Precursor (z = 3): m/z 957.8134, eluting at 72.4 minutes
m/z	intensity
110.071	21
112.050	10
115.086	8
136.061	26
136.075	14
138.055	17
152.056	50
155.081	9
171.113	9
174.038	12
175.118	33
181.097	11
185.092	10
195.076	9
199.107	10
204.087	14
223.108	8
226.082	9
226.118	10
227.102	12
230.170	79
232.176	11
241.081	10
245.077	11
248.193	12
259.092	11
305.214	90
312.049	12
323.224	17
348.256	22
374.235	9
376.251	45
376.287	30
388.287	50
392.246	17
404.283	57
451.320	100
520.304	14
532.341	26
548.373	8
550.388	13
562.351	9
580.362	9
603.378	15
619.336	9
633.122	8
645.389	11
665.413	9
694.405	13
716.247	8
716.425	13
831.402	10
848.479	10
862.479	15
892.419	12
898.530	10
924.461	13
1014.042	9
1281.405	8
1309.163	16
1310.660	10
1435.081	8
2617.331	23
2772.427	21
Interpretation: [TMTpro]-VQAMQIS[Phospho]EK[TMTpro]EDDDNEK[TMTpro]
Probability: 99%
Molecular formula: C99[13C]21H199N24[15N]6O45PS
Precursor error: -0.2 ppm
Backbone bonds with an ion: 8 of 15
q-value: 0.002
Source protein: Protein CDV3 (Cdv3, Q4VAA2)
Protein's organism: Mus musculus
Stretches of unproven order: M4-Q5, I6-D11
Peak annotations:
tag ion	305.214
a1	376.287
b1	404.283
y1	451.320
b2	532.341
y2-H2O	562.351
y2	580.362
b3	603.378
y3	694.405
b5	862.479
y5	924.461

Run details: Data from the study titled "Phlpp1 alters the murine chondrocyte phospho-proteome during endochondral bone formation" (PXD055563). Biological source: Mus musculus. Sample details: material: chondrocytes; extract: phosphopeptide enriched (Fe-NTA); fraction: 07. Digestion was done with trypsin. Instrument | Orbitrap Fusion Lumos.